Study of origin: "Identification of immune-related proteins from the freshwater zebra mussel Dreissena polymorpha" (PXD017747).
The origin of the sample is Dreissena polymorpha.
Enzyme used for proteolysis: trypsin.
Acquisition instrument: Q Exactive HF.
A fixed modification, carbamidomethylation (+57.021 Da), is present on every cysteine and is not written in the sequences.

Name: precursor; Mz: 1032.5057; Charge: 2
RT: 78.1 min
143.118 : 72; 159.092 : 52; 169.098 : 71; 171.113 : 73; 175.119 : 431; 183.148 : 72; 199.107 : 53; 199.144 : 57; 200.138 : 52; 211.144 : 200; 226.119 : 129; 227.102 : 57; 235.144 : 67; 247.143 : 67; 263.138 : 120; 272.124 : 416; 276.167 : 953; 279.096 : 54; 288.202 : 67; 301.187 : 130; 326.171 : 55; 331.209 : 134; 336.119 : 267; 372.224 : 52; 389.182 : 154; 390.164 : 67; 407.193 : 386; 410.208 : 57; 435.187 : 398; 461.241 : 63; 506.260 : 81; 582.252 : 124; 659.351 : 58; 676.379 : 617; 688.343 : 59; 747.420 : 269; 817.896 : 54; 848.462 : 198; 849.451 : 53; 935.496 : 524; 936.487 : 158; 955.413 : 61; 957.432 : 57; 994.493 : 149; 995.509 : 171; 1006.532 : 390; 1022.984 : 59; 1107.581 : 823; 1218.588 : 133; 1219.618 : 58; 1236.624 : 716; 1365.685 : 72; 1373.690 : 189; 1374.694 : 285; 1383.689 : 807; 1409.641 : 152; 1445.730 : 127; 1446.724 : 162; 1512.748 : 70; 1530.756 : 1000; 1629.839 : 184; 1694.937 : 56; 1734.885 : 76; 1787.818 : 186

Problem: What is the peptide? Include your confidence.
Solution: VGDYVFFETASTAPYQIR - 0.99

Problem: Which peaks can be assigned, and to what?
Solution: 169.10 = int(AP) | 175.12 = y1 | 235.14 = int(YV-CO) | 247.14 = int(VF) | 263.14 = int(YV) | 272.12 = b3 | 279.10 = int(DY) | 288.20 = y2 | 336.12 = int(GDY) | 389.18 = int(PYQ) | 407.19 = a4 | 410.21 = int(YVF) | 435.19 = b4 | 659.35 = y5-NH3 | 676.38 = y5 | 747.42 = y6 | 848.46 = y7 | 935.50 = y8 | 957.43 = b8 | 1006.53 = y9 | 1107.58 = y10 | 1236.62 = y11 | 1365.69 = y12-H2O | 1383.69 = y12 | 1512.75 = y13-H2O | 1530.76 = y13 | 1629.84 = y14